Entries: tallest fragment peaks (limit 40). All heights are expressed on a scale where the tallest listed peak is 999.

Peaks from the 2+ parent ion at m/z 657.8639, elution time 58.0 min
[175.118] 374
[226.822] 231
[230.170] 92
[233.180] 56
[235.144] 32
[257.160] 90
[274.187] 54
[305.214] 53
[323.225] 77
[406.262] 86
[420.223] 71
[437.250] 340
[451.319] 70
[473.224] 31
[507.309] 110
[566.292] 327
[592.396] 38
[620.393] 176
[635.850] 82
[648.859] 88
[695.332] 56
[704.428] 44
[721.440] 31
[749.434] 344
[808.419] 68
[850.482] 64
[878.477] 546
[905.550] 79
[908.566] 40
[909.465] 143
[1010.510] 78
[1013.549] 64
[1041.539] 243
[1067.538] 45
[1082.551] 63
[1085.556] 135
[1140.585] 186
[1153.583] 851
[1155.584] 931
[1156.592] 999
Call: [TMTpro]-TTLEEYVR, probability 0.99
Modifications: a TMTpro tag on the N-terminus | Explained intensity: 45% | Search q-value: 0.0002 | Protein: Soluble lytic murein transglycosylase (Bd2711, Q6MJQ8) | Observed mass: 1313.713 Da | Residues whose order the peaks leave open: none
Interpreted peaks:
m/z 175.12: y1
m/z 257.16: y2-NH3
m/z 274.19: y2
m/z 305.21: tag ion
m/z 406.26: b1
m/z 420.22: y3-NH3
m/z 437.25: y3
m/z 473.22: int(TLEE)
m/z 507.31: b2
m/z 566.29: y4
m/z 592.40: a3
m/z 620.39: b3
m/z 648.86: parent-H2O++
m/z 695.33: y5
m/z 721.44: a4
m/z 749.43: b4
m/z 808.42: y6
m/z 850.48: a5
m/z 878.48: b5
m/z 909.47: y7
m/z 1013.55: a6
m/z 1041.54: b6

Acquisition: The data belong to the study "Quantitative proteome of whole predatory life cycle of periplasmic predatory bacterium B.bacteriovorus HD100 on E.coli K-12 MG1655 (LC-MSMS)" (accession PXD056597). Sample species: Bdellovibrio bacteriovorus HD100. Recorded for this sample: strain: HD100 and K-12 MG1655; material: cell pellet; genotype: wild type; medium: Ca/HEPES buffer. Proteins were digested with trypsin. The mass spectrometer was Orbitrap Fusion Lumos.